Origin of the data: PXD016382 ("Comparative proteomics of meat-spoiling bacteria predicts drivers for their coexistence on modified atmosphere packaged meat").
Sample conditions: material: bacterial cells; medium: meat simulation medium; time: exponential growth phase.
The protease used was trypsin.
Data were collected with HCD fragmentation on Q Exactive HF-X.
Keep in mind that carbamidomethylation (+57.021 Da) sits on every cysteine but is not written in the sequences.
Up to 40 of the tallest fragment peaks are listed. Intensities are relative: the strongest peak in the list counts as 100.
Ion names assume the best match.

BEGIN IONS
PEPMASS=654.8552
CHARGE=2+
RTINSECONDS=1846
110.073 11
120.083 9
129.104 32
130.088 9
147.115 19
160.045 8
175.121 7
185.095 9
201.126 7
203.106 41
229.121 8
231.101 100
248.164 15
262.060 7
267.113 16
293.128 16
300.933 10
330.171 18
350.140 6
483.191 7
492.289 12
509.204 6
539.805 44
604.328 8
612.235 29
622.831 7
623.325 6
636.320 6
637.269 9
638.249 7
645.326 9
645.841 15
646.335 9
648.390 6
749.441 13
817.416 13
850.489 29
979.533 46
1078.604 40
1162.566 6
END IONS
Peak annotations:
m/z 147.115: y1
m/z 248.164: y2
m/z 492.289: y4
m/z 648.390: y5
m/z 749.441: y6
m/z 850.489: y7
m/z 979.533: y8
m/z 1078.604: y9
m/z 539.805: y9++
m/z 604.328: y10++
m/z 231.101: b2
m/z 330.171: b3
m/z 817.416: b7
m/z 129.104: y1-H2O
m/z 130.088: y1-NH3
m/z 203.106: a2
m/z 645.841: precursor-H2O++
m/z 646.335: precursor-NH3++
m/z 201.126: internal-EV-CO
m/z 229.121: internal-EV
m/z 120.083: Imm-F
Assignment: TEVETTRPFTK
Match confidence: 0.99
Molecular formula: C57H93N15O20
Theoretical neutral mass: 1307.6721 Da
Cleavages seen: 9 of 10
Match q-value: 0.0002
Measured neutral mass: 1307.696 Da